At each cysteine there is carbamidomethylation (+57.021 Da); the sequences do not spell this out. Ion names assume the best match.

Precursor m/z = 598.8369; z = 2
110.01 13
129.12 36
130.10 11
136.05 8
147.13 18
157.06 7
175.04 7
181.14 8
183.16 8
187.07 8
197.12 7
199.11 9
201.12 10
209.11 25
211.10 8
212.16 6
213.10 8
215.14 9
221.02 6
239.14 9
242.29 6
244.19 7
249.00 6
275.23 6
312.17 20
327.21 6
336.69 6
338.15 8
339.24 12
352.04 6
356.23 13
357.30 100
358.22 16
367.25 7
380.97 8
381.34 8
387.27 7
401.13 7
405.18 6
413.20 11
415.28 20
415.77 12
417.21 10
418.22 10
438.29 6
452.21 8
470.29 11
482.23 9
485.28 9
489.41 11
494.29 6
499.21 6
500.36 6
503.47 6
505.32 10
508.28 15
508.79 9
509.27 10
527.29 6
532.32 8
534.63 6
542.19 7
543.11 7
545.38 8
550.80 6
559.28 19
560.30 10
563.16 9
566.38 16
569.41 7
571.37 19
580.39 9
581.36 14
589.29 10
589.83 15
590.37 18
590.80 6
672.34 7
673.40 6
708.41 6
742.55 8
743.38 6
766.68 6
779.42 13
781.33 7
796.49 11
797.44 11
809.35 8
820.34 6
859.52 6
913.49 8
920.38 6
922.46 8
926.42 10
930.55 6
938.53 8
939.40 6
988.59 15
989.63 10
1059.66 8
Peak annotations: y1 +K 147.13, y2 +K 275.23, y4 +TL 489.41, y8 859.52, y9 +E 988.59, y10 +A 1059.66, b2 +HA 209.11, b3 +E 338.15, b5 +GV 494.29, b7 +VD 708.41, b8 +T 809.35, b9 +L 922.46, y1-H2O 129.12, a2 181.14, a4 367.25, parent-H2O 2+ 589.83, y9 M+1 989.63
Likeliest peptide: HAEGVVDTLKK (prob. 0.90)
Elemental formula: C52H89N15O17 | Precursor mass error: +2.6 ppm | Cleavages seen: 8 of 10 | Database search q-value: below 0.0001 | Observed mass: 1195.659 Da | Stretches of unproven order: G4-V5, V6-D7

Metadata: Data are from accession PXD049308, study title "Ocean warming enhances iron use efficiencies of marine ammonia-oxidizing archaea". The sample is from Nitrosopumilus maritimus SCM1. Sample conditions: strain: SCM1; material: whole cells; medium: trace metal clean medium with 1 mM ammonia. The protein sample was treated with trypsin for digestion. Spectra from Orbitrap Fusion. MS2 resolution: low (0.5 m/z tolerance).